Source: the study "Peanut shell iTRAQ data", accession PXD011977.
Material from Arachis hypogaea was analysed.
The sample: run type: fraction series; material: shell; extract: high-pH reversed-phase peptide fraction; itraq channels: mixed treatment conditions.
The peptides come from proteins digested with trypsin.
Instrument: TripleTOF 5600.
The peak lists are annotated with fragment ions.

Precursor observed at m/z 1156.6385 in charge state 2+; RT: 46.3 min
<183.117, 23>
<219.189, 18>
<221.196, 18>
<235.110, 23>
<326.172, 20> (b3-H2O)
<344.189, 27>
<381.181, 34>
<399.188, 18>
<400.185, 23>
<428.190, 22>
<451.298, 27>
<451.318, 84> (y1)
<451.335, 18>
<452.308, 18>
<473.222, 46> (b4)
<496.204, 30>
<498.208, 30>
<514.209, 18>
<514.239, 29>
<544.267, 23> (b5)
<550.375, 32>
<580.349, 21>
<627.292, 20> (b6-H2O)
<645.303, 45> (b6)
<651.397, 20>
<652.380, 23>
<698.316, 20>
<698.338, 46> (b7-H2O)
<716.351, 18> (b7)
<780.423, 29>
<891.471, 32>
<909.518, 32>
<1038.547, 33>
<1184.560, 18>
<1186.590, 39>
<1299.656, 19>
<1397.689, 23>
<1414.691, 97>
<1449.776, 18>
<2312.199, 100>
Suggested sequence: [Acetyl]-STLEATAFTEEQEALVVK[iTRAQ8plex]
Estimated probability: 0.90
Formula: C95[13C]7H166N23[15N]O36
Theoretical neutral mass: 2311.2102 Da
Precursor error: +22.6 ppm
Intensity explained: 24%
Neutral mass: 2311.262 Da